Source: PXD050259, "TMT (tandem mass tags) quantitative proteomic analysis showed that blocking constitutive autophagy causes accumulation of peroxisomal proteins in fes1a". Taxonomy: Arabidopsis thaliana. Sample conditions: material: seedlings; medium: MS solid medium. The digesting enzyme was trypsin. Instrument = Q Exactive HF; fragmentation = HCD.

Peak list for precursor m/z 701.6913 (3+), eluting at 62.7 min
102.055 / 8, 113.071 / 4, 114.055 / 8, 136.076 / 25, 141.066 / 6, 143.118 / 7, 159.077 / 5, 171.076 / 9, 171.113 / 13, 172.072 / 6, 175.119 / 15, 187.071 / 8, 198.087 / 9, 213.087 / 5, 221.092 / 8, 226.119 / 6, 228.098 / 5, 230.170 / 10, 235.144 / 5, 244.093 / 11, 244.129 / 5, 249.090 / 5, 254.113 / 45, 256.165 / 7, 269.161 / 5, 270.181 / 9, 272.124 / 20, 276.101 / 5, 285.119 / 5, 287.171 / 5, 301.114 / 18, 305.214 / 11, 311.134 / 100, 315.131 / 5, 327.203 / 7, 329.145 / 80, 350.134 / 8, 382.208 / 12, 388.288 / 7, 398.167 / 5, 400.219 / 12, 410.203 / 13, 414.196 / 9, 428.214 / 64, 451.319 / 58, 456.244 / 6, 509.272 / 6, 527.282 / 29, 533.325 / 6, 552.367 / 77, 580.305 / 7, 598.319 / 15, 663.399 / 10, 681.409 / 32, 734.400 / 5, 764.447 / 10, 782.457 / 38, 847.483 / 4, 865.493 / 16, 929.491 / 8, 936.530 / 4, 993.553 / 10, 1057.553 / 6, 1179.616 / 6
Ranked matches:
* [Acetyl]-AGTGVVAVYGEGAM[Oxidation]TETK[TMTpro], secure
Modifications: acetylation on the N-terminus, oxidation on M14 and a TMTpro tag on K18 | Molecular formula: C84[13C]7H148N20[15N]2O32S | Calculated monoisotopic mass: 2102.0526 Da | Precursor mass error: -0.3 ppm | Share of listed intensity explained: 85% | Neutral mass: 2102.052 Da | Order not shown by the fragments: V8-E11, G12-A13
Explained peaks: 311.13 is b4-18; 329.15 is b4; 552.37 is y2; 428.21 is b5; 451.32 is y1; 254.11 is b3-18; 782.46 is y4; 681.41 is y3; 527.28 is b6; 136.08 is Y immonium; 272.12 is b3; 865.49 is y5-64; 598.32 is b7; 171.11 is VA internal; 410.20 is b5-18; 400.22 is a5; 305.21 is whole tag; 244.09 is GEG internal; 663.40 is y3-18; 993.55 is y7-64; 764.45 is y4-18; 270.18 is VVA internal; 171.08 is b2; 929.49 is y5; 221.09 is YG internal; 114.06 is b1; 187.07 is GE internal; 350.13 is YGE internal; 102.06 is E immonium; 143.12 is VA-28 internal; 327.20 is GVVA internal; 580.31 is b7-18; 256.17 is GVV internal; 509.27 is b6-18; 1057.55 is y7; 456.24 is y5-18^2+; 141.07 is GT-18 internal; 1179.62 is y9-64; 249.09 is M[Oxidation]T internal; 276.10 is GAM[Oxidation] internal; 244.13 is a3; 159.08 is GT internal; 315.13 is GEGA internal; 936.53 is y6-64